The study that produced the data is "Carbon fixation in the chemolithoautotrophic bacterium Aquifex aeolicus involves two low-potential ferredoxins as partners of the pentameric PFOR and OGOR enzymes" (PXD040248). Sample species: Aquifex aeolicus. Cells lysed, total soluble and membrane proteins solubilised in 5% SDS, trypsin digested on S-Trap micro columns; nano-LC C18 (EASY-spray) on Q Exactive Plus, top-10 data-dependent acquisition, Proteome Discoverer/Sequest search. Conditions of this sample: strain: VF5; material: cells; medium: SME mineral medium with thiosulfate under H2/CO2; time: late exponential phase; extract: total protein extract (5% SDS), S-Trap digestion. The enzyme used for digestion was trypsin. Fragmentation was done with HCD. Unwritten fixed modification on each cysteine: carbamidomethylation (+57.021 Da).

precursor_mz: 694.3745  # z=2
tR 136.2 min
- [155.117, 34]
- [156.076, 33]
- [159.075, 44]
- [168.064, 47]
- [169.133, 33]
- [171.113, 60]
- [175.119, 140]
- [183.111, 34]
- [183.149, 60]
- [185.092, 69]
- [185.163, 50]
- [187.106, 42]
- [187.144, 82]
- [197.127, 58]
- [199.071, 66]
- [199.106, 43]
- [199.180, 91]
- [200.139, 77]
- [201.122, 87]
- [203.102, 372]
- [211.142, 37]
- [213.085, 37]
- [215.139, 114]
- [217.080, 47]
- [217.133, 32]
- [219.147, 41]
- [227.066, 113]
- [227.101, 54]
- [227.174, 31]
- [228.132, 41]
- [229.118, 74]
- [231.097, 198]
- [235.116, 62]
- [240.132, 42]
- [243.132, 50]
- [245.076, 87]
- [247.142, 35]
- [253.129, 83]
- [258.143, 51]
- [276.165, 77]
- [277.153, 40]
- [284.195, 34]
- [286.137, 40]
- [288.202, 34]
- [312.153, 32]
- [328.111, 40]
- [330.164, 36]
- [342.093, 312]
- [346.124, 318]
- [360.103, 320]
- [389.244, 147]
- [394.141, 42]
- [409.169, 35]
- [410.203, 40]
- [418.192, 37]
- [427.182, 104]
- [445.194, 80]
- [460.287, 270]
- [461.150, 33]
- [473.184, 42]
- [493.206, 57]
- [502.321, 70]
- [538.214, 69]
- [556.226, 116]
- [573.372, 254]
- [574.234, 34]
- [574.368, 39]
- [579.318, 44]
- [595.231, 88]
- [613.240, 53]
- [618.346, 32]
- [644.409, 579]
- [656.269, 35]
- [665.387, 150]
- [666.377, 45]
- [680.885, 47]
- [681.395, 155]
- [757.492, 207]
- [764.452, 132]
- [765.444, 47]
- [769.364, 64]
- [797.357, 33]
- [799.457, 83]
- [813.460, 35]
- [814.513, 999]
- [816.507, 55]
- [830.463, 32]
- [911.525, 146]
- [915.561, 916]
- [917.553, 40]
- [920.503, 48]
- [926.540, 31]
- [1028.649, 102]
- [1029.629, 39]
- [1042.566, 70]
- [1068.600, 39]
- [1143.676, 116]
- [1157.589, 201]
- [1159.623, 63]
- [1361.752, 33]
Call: EDDLTGLAIALTR
Match confidence: 99%
PTMs: none
Molecular formula: C59H102N16O22
Bond coverage: 11 of 12
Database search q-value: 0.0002
Measured neutral mass: 1386.734 Da
Cleavage: one end was not made by the enzyme
Matched peaks: y1 = 175.119; y2 = 276.165; y3 = 389.244; y4 = 460.287; y5 = 573.372; y6 = 644.409; y7 = 757.492; y8 = 814.513; y9 = 915.561; y10 = 1028.649; y11 = 1143.676; b2 = 245.076; b3 = 360.103; b4 = 473.184; b5 = 574.234; b2-H2O = 227.066; b3-H2O = 342.093; b5-H2O = 556.226; b6-H2O = 613.240; b8-H2O = 797.357; a2 = 217.080; a4 = 445.194; internal TG = 159.075; internal GL = 171.113; internal LT-CO = 187.144; internal LT-H2O = 197.127; internal DL-CO = 201.122; internal LT = 215.139; internal DL = 229.118; internal DLT-H2O = 312.153; internal DLT = 330.164